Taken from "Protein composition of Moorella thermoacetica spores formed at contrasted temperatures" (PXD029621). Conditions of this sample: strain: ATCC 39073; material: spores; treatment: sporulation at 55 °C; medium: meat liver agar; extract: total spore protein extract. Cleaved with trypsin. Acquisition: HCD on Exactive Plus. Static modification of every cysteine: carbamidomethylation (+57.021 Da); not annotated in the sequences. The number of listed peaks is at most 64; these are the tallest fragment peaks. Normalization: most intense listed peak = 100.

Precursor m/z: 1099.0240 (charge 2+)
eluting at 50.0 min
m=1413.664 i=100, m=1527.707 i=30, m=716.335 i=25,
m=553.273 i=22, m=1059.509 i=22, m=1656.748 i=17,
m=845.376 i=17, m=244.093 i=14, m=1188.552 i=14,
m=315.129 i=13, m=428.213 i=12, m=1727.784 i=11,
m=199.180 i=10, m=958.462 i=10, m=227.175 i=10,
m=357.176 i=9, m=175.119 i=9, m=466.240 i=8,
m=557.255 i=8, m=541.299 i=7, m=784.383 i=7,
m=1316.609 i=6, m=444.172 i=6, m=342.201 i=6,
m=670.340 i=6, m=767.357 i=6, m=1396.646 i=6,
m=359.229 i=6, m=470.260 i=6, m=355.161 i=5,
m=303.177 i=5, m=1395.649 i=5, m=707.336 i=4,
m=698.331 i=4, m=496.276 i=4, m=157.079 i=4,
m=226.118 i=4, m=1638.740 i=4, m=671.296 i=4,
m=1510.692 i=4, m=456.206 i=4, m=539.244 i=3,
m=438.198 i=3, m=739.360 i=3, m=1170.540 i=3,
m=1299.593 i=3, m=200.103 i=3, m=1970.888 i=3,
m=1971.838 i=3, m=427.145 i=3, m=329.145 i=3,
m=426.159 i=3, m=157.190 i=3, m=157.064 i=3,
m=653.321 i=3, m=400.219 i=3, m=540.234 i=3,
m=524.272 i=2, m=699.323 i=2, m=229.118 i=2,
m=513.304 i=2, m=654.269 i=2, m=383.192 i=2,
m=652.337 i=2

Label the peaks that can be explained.
175.119 [y1]; 199.180 [a2]; 200.103 [int. QA]; 226.118 [int. PQ]; 227.175 [b2]; 229.118 [int. LD]; 244.093 [int. DQ]; 303.177 [y2]; 315.129 [int. DQA]; 329.145 [int. QAE]; 342.201 [b3]; 355.161 [int. PQE]; 357.176 [int. LDQ]; 428.213 [int. LDQA]; 444.172 [int. DQAE]; 456.206 [int. PQET]; 466.240 [y3]; 470.260 [b4]; 513.304 [a5]; 524.272 [b5-17]; 541.299 [b5]; 553.273 [y4]; 670.340 [b6]; 698.331 [y5-18]; 707.336 [y11(2+)]; 716.335 [y5]; 767.357 [b7-17]; 784.383 [b7]; 845.376 [y6]; 958.462 [y7]; 1059.509 [y8]; 1170.540 [y9-18]; 1188.552 [y9]; 1299.593 [y10-17]; 1316.609 [y10]; 1395.649 [y11-18]; 1396.646 [y11-17]; 1413.664 [y11]; 1510.692 [y12-17]; 1527.707 [y12]; 1638.740 [y13-18]; 1656.748 [y13]; 1727.784 [y14]

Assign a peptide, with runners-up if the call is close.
{"ILDQAENPQETLEYSYQR": "99%"}

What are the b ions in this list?
b2, b3, b4, b5, b6 and b7.

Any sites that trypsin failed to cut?
No missed cleavages.

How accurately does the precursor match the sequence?
A theoretical m/z of 1099.0240 puts the error at 0.0 ppm.